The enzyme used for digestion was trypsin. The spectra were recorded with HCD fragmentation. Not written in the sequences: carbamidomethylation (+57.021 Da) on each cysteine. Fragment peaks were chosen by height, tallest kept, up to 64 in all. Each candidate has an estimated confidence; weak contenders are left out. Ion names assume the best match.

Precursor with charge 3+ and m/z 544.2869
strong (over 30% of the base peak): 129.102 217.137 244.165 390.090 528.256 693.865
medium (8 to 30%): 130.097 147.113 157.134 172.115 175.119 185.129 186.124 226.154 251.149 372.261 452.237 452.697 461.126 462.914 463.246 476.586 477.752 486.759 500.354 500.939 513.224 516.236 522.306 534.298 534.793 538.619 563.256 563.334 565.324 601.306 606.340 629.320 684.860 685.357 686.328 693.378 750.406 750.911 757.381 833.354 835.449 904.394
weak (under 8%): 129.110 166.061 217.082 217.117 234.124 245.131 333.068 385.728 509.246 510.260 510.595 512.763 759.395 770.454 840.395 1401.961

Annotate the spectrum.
{"y1 +K": 147.113, "y2 +P": 244.165, "y3 +K": 372.261, "y4 +K": 500.354, "y10^2+": 601.306, "y12^2+ +GK": 693.865, "y12^3+": 462.914, "y13^2+ +L": 750.406, "b2 +ML": 245.131, "y1-H2O": 129.102, "y2-H2O": 226.154, "y9-H2O^2+": 534.793, "y12-H2O^2+": 684.860, "y12-NH3^2+": 685.357, "a2": 217.137, "y12^3+ M+1": 463.246, "y13^2+ M+1": 750.911}

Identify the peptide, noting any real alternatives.
MLGKDEDENVKKPK, confident, 99%